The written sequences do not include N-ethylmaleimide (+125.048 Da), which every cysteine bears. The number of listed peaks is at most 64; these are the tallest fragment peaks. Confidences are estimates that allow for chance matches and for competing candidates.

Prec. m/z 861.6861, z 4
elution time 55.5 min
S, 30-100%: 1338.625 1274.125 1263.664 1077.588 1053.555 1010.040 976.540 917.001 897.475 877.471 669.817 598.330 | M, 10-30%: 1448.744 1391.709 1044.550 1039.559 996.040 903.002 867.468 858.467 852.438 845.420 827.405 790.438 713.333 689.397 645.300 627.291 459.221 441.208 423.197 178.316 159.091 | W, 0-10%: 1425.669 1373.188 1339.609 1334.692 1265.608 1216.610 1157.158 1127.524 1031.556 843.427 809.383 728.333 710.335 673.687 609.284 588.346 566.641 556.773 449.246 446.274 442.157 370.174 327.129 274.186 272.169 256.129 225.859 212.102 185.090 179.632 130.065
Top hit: ATSPRPSRPALSPVNTTVWSPNDDPTTPTGAPR
Assignment confidence: very likely, 90%
Modifications: none
Explained intensity: 46%
Neutral mass: 3442.715 Da
Order taken from the database: A1-T17, P21-N22, P25-T26, P28-A31, P32-R33
Peaks accounted for: [(272.169, "y2"), (598.330, "y6"), (897.475, "y9"), (449.246, "y9²⁺"), (1127.524, "y11"), (1338.625, "y13"), (669.817, "y13²⁺"), (1425.669, "y14"), (713.333, "y14²⁺"), (867.468, "b17²⁺"), (917.001, "b18²⁺"), (1010.040, "b19²⁺"), (673.687, "b19³⁺"), (1053.555, "b20²⁺"), (1216.610, "b23²⁺"), (1274.125, "b24²⁺"), (1373.188, "b26²⁺"), (858.467, "b17-H2O²⁺"), (1044.550, "b20-H2O²⁺"), (1265.608, "b24-NH3²⁺"), (185.090, "int SP"), (212.102, "int PN"), (256.129, "int PTG"), (327.129, "int PND"), (442.157, "int PNDD"), (159.091, "imm W")]

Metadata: Organisms in this study: Yarrowia lipolytica and Rhodotorula toruloides. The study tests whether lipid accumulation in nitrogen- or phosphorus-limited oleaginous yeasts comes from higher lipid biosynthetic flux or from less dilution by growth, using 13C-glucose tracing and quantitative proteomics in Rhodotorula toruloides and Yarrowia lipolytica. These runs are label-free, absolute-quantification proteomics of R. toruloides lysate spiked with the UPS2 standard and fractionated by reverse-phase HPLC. Recorded for this sample: strain: IFO0880; material: cells; method: label-free data-dependent acquisition, Orbitrap Fusion Lumos. Digestion was done with trypsin. Fragmentation | HCD.